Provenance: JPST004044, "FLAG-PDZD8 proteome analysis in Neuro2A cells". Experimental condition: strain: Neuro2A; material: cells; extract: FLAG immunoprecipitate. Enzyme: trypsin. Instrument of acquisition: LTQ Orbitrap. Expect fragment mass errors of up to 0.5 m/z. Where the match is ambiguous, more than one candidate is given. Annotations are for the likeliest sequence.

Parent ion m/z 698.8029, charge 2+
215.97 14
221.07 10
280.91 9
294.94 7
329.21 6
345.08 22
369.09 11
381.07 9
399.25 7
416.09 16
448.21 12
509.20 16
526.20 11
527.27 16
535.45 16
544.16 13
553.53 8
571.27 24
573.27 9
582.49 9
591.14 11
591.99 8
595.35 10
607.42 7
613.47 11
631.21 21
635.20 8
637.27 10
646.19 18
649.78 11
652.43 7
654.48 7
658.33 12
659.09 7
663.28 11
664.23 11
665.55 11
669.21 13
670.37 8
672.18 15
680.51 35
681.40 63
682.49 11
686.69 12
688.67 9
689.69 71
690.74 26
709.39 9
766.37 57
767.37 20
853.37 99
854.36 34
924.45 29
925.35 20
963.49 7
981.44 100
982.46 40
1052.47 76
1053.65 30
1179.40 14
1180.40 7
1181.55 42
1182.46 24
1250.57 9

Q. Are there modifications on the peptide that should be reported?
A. Yep: propionamide on C9.

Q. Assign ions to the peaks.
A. [(981.44, "y10"), (853.37, "y8"), (1052.47, "y11"), (689.69, "parent-18^2"), (766.37, "y7"), (1181.55, "y12"), (982.46, "y10 13C"), (854.36, "y8 13C"), (1053.65, "y11 13C"), (924.45, "y9"), (1182.46, "y12 13C"), (345.08, "b3"), (631.21, "b7"), (925.35, "y9 13C"), (767.37, "y7 13C"), (416.09, "b4"), (527.27, "b6-17"), (1179.40, "b12"), (215.97, "b2"), (544.16, "b6"), (448.21, "y4"), (526.20, "b6-18"), (1250.57, "b13"), (709.39, "y6"), (399.25, "b4-17"), (1180.40, "b12 13C"), (963.49, "y10-18"), (329.21, "y3-18")]

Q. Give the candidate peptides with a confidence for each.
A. SQEAGASGC[Propionamide]STEAK
Certainty: strong
Other candidates: nothing close

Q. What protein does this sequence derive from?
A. Centrosomal protein of 170 kDa (Cep170, Q6A065), residues 203 to 216.

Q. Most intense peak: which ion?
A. At m/z 981.44: y10, corresponding to the last 10 residues (GASGCSTEAK), charge 1+.